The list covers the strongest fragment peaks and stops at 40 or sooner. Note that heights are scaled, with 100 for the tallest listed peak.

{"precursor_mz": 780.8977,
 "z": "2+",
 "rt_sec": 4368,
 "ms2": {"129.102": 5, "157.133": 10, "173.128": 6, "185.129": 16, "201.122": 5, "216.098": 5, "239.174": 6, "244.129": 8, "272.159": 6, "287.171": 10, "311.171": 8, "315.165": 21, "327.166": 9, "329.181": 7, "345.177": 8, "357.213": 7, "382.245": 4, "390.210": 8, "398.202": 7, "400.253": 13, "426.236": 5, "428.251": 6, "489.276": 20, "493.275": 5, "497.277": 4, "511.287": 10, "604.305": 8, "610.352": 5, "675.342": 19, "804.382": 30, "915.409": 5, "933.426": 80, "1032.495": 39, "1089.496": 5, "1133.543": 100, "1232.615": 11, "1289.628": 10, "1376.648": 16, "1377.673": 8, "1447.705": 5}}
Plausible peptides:
- IASGVTVEEADVQSR 0.99
PTMs: none | Precursor mass error: +1.1 ppm | Matched intensity: 88% | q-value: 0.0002 | Order taken from the database: Q13-R15
Peak labels: 157.133 -> a2; 173.128 -> internal-VT-CO; 185.129 -> b2; 201.122 -> internal-VT; 216.098 -> internal-QS; 244.129 -> internal-SGV; 272.159 -> b3; 311.171 -> b4-H2O; 315.165 -> internal-VQS; 329.181 -> b4; 345.177 -> internal-SGVT; 357.213 -> internal-GVTV; 390.210 -> y3; 400.253 -> a5; 428.251 -> b5; 489.276 -> y4; 511.287 -> b6-H2O; 604.305 -> y5; 610.352 -> b7-H2O; 675.342 -> y6; 804.382 -> y7; 915.409 -> y8-H2O; 933.426 -> y8; 1032.495 -> y9; 1133.543 -> y10; 1232.615 -> y11; 1289.628 -> y12; 1376.648 -> y13; 1447.705 -> y14

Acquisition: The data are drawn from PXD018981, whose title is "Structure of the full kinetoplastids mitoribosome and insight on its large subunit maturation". The study covers Leishmania tarentolae and Trypanosoma cruzi cruzi. Proteins precipitated in cold ammonium acetate/methanol, digested with trypsin, analysed by nanoLC-MS/MS on a Q Exactive Plus with EASY-nanoLC 1000, label-free. Protein cleavage by trypsin.